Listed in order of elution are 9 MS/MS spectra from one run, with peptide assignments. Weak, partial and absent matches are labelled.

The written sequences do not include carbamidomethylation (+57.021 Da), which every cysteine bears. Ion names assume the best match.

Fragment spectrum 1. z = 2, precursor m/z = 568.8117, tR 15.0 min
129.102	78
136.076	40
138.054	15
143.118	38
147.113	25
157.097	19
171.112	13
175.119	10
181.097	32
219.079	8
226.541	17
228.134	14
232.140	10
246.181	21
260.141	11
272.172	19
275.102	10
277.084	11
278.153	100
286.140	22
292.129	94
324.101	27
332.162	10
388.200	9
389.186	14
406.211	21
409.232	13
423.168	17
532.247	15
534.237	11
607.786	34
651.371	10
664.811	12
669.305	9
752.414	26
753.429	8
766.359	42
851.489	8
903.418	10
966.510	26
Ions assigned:
- 175.119: y1 +R
- 272.172: y2 +P
- 409.232: y3 +H
- 651.371: y5 +NK
- 752.414: y6 +T
- 851.489: y7 +V
- 966.510: y8 +D
- 171.112: b2 +GI
- 286.140: b3 +D
- 143.118: a2
Plausible peptides:
- GIDVTNKHPR | 0.99
Modifications: none
From protein: ATPase component of uncharacterized ABC-type transporter (Ferpe_0005, H9U9H5)
Position in protein: 337-346

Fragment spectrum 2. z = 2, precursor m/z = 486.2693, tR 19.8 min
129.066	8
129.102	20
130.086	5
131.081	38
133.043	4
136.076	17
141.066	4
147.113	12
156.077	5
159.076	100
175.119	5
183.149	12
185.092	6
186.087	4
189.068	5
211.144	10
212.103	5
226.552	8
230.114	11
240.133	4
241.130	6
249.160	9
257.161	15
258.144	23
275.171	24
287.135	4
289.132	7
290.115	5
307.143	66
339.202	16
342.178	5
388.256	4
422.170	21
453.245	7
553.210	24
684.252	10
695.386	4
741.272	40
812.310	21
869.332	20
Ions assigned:
- 156.077: y1 +H
- 453.245: y4 +PLS
- 695.386: y6 +NK
- 249.160: a2
- 136.076: immonium Y
Plausible peptides:
- YLNKPLSH | 0.45
- anything else | 0.55

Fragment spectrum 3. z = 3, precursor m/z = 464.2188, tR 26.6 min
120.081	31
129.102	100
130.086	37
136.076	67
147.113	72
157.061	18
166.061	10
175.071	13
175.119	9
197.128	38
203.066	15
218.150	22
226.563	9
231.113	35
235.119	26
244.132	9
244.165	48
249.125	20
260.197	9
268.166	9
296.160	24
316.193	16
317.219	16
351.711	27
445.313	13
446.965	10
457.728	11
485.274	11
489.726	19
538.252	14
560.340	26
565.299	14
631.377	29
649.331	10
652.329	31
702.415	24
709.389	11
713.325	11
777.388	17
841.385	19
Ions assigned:
- 175.119: y1 +R
- 713.325: y5
- 489.726: y7^2+ +HQ
- 538.252: y8^2+ +P
- 203.066: b2 +SD
- 841.385: b7
- 649.331: y5-CH4SO
- 777.388: y6-CH4SO
- 457.728: y7-CH4SO^2+
- 175.071: a2
- 136.076: immonium Y
Plausible peptides:
- SDLPHQYVM(ox)ER | 0.90
Modifications: oxidation on M9
From protein: GTPase (Ferpe_0985, H9UC52)
Position in protein: 87-97

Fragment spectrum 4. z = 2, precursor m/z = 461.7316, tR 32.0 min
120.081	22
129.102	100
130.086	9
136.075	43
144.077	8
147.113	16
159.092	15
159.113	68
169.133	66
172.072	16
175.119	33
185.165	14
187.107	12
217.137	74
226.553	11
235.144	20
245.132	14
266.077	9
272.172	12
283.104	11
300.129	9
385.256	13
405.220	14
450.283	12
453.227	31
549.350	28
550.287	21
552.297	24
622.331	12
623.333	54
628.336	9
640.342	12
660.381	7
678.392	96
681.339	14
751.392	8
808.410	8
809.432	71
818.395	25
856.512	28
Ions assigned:
- 175.119: y1 +R
- 453.227: y3 +FM
- 552.297: y4 +V
- 623.333: y5 +A
- 751.392: y6 +Q
- 808.410: y7 +G
- 172.072: b2 +NG
- 300.129: b3 +Q
- 283.104: b3-NH3
- 144.077: a2
- 120.081: immonium F
Plausible peptides:
- NGQAVFMR | 0.99
Modifications: none
From protein: Carbohydrate ABC transporter substrate-binding protein, CUT1 family (Ferpe_0504, H9UAU9)
Position in protein: 253-260

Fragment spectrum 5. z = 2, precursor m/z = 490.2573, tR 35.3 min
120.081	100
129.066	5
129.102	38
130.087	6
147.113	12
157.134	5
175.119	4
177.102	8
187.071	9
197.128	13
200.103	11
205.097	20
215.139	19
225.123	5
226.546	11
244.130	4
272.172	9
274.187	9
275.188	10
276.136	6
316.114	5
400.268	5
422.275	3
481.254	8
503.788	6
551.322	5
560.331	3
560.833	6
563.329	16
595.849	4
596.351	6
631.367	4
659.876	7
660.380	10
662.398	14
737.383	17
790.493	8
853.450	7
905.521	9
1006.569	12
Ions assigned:
- 147.113: y1 +K
- 422.275: y3 +FK
- 551.322: y4 +E
- 737.383: y6 +GE
- 129.102: y1-H2O
- 130.087: y1-NH3
- 225.123: b2-H2O
- 215.139: a2
- 481.254: precursor-H2O^2+
- 316.114: internal-GEE
- 120.081: immonium F
Plausible peptides:
- ELGEEFKK | 0.80
- anything else | 0.20

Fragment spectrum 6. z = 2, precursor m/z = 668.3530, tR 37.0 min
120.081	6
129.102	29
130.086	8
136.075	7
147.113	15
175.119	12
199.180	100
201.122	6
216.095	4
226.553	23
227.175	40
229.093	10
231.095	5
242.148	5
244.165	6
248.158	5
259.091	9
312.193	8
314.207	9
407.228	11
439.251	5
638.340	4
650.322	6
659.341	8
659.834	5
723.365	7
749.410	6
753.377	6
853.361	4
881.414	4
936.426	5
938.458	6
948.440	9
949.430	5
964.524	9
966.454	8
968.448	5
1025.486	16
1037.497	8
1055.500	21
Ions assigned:
- 147.113: y1 +K
- 248.158: y2 +T
- 749.410: y7
- 439.251: y8^2+ +K
- 964.524: y9 +S
- 259.091: b2 +EE
- 129.102: y1-H2O
- 130.086: y1-NH3
- 231.095: a2
- 659.341: precursor-H2O^2+
- 659.834: precursor-NH3^2+
Plausible peptides:
- EEISKTSAELTK | 0.95
Modifications: none
From protein: ABC-type maltose transport systems, permease component (Ferpe_0982, H9UC49)
Position in protein: 382-393

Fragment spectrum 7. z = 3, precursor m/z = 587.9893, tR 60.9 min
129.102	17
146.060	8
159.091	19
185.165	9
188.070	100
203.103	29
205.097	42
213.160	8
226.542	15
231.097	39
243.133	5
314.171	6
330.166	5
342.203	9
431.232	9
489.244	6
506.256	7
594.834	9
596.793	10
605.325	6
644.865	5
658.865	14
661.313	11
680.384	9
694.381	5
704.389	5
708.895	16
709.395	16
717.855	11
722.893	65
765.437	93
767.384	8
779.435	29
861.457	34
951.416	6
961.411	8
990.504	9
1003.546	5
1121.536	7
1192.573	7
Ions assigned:
- 205.097: y1 +W
- 594.834: b11^2+
- 658.865: b12^2+ +Q
- 694.381: b13^2+ +A
- 722.893: b14^2+ +G
- 779.435: b15^2+ +L
- 1003.546: b9-NH3
- 129.102: a2
- 159.091: immonium W
Plausible peptides:
- GVPRPRPPYPAQAGLW | 0.90
Modifications: none
From protein: NADH:ubiquinone oxidoreductase, NADH-binding (51 kD) subunit (Ferpe_0861, H9UBT2)
Position in protein: 336-351

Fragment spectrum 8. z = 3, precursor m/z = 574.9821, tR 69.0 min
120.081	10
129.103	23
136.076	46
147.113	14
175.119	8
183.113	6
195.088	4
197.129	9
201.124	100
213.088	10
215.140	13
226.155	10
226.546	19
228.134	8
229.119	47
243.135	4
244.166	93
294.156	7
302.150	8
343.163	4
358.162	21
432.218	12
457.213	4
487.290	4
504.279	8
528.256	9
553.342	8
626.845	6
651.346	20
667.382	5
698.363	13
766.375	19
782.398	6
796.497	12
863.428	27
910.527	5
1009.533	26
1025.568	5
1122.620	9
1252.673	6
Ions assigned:
- 147.113: y1 +K
- 244.166: y2 +P
- 487.290: y4 +KD
- 796.497: y7 +PVI
- 910.527: y8 +N
- 1025.568: y9 +D
- 1252.673: y12 +GGL
- 626.845: y12^2+
- 229.119: b2 +DL
- 358.162: b3 +E
- 528.256: b5 +IG
- 698.363: b7 +GL
- 129.103: y1-H2O
- 226.155: y2-H2O
- 504.279: y9-H2O^2+
- 201.124: a2
- 197.129: internal-PV
- 213.088: internal-DP
- 215.140: internal-LE-CO
- 228.134: internal-IGG
- 243.135: internal-LE
- 343.163: internal-LDN
Plausible peptides:
- DLEIGGLDNPVIKDPK | 0.99
Modifications: none
From protein: CRISPR system Cms endoribonuclease Csm3 (Ferpe_1552, H9UDM6)
Position in protein: 30-45

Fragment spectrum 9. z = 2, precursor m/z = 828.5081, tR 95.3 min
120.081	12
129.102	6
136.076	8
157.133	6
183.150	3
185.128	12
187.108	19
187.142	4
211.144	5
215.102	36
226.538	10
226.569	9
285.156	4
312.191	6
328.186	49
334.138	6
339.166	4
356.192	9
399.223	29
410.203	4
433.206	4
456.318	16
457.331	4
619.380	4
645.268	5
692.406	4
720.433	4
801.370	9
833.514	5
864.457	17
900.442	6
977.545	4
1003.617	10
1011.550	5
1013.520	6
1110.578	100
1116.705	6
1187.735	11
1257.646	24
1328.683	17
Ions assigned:
- 456.318: y4
- 619.380: y5 +Y
- 720.433: y6 +T
- 833.514: y7 +I
- 1003.617: y9 +GI
- 1116.705: y10 +L
- 1187.735: y11 +A
- 185.128: b2 +IA
- 356.192: b4 +NG
- 129.102: y1-H2O
- 339.166: b4-NH3
- 692.406: b8-H2O
- 157.133: a2
- 136.076: immonium Y
Plausible peptides:
- IANGIALGIITYPIVK | 0.99
Modifications: none
From protein: Permease (Ferpe_0594, H9UB31)
Position in protein: 410-425

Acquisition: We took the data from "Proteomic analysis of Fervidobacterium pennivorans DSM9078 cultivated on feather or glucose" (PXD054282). The sample originates from Fervidobacterium pennivorans DSM 9078. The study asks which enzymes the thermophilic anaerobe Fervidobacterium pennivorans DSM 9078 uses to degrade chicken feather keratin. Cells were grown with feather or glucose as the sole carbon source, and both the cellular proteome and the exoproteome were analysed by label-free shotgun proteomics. Sample conditions: strain: DSM 9078; genome: CP003260. The peptides come from proteins digested with trypsin. Note that the instrument was Orbitrap Exploris 480.